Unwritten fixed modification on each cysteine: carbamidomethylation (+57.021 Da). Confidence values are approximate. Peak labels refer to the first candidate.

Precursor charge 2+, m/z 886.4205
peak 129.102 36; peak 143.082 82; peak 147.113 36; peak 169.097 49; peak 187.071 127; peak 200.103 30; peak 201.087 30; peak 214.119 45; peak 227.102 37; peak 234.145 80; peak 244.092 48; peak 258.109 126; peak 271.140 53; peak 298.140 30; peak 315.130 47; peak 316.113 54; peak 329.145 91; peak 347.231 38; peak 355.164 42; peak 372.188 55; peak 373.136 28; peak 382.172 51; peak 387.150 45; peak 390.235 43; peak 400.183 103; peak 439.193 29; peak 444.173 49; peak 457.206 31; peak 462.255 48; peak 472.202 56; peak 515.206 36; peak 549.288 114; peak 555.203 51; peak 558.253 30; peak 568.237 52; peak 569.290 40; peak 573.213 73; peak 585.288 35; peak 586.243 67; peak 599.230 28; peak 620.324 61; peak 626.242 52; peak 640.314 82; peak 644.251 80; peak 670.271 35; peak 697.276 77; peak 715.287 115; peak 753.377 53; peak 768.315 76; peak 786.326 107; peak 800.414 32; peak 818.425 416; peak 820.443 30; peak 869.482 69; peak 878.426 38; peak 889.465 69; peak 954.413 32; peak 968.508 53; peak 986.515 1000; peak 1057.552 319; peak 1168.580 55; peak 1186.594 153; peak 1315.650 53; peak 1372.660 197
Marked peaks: 147.113: y1 | 234.145: y2 | 347.231: y3 | 462.255: y4 | 549.288: y5 | 620.324: y6 | 818.425: y8 | 889.465: y9 | 986.515: y10 | 1057.552: y11 | 1186.594: y12 | 1372.660: y14 | 143.082: b2 | 214.119: b3 | 271.140: b4 | 400.183: b5 | 457.206: b6 | 586.243: b7 | 715.287: b8 | 786.326: b9 | 954.413: b11 | 129.102: y1-H2O | 800.414: y8-H2O | 968.508: y10-H2O | 1168.580: y12-H2O | 585.288: y12-NH3++ | 382.172: b5-H2O | 439.193: b6-H2O | 568.237: b7-H2O | 697.276: b8-H2O | 768.315: b9-H2O | 372.188: a5 | 558.253: a7 | 169.097: int. AP | 187.071: int. GE | 200.103: int. AAG | 201.087: int. EA | 244.092: int. GEG | 258.109: int. AGE | 298.140: int. EAP | 315.130: int. AGEG | 316.113: int. EGE | 329.145: int. AAGE | 373.136: int. GEGE | 387.150: int. GEEA | 472.202: int. PTASD
Peptide call: AAAGEGEEAPAPTASDISK, probability 99%
Mods: none
Chemical formula: C73H118N20O31
Backbone bonds with an ion: 16 of 18
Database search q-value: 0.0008
Organism: Ectocarpus siliculosus
Observed mass: 1770.826 Da
Order not fixed by the main ion series: P12-T13

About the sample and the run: Sample source (organism): Ectocarpus siliculosus. Conditions of this sample: strain: Ec32; material: histones from isolated nuclei; extract: acid-extracted histones, SDS-PAGE gel band, protease digest. Digested with trypsin. The instrument was Q Exactive HF-X, and the fragmentation method was HCD.